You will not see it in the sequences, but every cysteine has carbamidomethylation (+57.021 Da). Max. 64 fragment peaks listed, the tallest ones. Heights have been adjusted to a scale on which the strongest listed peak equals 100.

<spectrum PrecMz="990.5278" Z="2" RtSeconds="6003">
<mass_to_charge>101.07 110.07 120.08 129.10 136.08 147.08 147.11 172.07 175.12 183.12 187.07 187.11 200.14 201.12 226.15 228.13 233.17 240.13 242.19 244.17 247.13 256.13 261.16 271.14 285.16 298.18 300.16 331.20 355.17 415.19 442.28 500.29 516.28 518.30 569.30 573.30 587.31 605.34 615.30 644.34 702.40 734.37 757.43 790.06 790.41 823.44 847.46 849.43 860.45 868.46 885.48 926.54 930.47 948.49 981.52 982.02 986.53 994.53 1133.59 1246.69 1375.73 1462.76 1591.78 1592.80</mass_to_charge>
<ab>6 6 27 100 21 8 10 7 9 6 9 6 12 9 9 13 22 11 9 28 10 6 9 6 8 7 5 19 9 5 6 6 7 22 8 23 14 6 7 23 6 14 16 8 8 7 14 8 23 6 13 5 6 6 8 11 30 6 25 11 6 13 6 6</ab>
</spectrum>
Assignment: FLKESELFTQLAGGQSPK (confidence 99%)
Explained intensity: 66%; Cleavages seen: 15 of 17; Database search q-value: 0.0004; From protein: carbonic anhydrase (AXG93_1865s1160, A0A176WG83); Species: Marchantia polymorpha
Fragment ions: [(101.07, "Imm-Q"), (120.08, "Imm-F"), (129.10, "y1-18"), (147.11, "y1"), (226.15, "y2-18"), (233.17, "a2"), (242.19, "internal LK"), (244.17, "y2"), (261.16, "b2"), (331.20, "y3"), (500.29, "b4-18"), (516.28, "y5"), (518.30, "b4"), (573.30, "y6"), (605.34, "b5"), (644.34, "y7"), (734.37, "b6"), (757.43, "y8"), (847.46, "b7"), (860.45, "y16^2"), (868.46, "y9-17"), (885.48, "y9"), (981.52, "precursor-18^2"), (982.02, "precursor-17^2"), (986.53, "y10"), (994.53, "b8"), (1133.59, "y11"), (1246.69, "y12"), (1375.73, "y13"), (1462.76, "y14"), (1591.78, "y15")]

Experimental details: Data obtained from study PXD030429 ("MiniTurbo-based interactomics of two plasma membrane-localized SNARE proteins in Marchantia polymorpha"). Origin (species): Marchantia polymorpha. The digest was prepared with trypsin. Acquired on Q Exactive with HCD.